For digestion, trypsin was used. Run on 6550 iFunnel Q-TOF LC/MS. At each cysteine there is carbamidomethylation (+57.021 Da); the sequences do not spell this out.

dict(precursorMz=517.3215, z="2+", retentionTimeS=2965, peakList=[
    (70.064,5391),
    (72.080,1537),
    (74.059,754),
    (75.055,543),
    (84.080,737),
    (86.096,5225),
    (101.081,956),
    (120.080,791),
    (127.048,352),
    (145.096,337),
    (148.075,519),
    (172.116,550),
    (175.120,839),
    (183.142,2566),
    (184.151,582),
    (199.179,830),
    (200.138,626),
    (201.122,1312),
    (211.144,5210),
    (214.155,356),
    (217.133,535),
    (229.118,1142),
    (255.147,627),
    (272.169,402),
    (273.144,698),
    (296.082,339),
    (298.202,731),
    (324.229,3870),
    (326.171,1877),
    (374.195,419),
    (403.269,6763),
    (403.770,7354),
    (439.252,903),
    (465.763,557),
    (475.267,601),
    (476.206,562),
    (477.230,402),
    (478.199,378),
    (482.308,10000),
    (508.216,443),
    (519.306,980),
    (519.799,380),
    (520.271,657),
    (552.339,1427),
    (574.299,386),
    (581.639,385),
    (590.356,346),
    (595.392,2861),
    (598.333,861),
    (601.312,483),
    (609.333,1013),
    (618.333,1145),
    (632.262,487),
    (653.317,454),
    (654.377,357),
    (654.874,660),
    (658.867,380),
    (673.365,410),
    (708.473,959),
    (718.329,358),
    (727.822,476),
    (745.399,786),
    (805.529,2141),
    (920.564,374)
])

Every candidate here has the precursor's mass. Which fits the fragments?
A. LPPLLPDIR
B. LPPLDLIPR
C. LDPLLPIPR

Candidate C. Count of matched b and y ions: 3 for A, 4 for B and 13 for C.

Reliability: 99%
Assignments: y4 (482.308); y7^2 (403.269); immonium P (70.064); immonium L/I (86.096); int(PL) (211.144); int(PLL) (324.229); y5 (595.392); y7 (805.529); b3 (326.171); b5 (552.339); a2 (201.122); b2 (229.118); y6 (708.473); b4 (439.252); y1 (175.120); y5^2 (298.202); y2-NH3 (255.147); y2 (272.169); y8 (920.564)